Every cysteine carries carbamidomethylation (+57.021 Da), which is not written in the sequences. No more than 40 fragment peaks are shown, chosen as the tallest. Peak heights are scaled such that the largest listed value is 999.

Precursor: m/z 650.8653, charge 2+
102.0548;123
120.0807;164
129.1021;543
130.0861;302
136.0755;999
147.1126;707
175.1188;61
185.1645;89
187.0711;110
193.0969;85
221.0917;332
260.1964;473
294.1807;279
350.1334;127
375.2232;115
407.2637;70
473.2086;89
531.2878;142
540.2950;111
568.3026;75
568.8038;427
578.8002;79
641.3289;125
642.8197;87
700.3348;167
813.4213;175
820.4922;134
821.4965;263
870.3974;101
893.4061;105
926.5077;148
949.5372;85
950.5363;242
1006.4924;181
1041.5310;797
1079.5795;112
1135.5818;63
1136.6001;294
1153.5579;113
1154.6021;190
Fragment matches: y1+ = 147.1126, y2+ = 260.1964, y3+ = 375.2232, b4+ = 473.2086, b6+ = 700.3348, b7+ = 813.4213, b8+ = 926.5077, b9+ = 1041.5310, b10+ = 1154.6021, y1-H2O+ = 129.1021, y1-NH3+ = 130.0861, b10-H2O+ = 1136.6001, b10-H2O++ = 568.8038
Proposed peptide: SRNDQVLLDLK, confident, 99%
Modified residues: none | Chemical formula: C55H97N17O19 | Explained intensity: 50% | Cleavages seen: 6 of 10 | Residues whose order the peaks leave open: S1-D4, Q5-V6
Probable second peptide in the scan: YGEEGDKLLFK/2 at m/z 649.83, with b2+ = 221.0917, y2+ = 294.1807, b3+ = 350.1334, y3+ = 407.2637, y7+ = 820.4922, y8+ = 949.5372

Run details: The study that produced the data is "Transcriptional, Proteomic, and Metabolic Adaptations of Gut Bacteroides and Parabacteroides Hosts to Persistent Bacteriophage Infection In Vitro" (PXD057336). Enzyme: trypsin. Acquisition details: instrument Orbitrap Exploris 480, fragmentation HCD.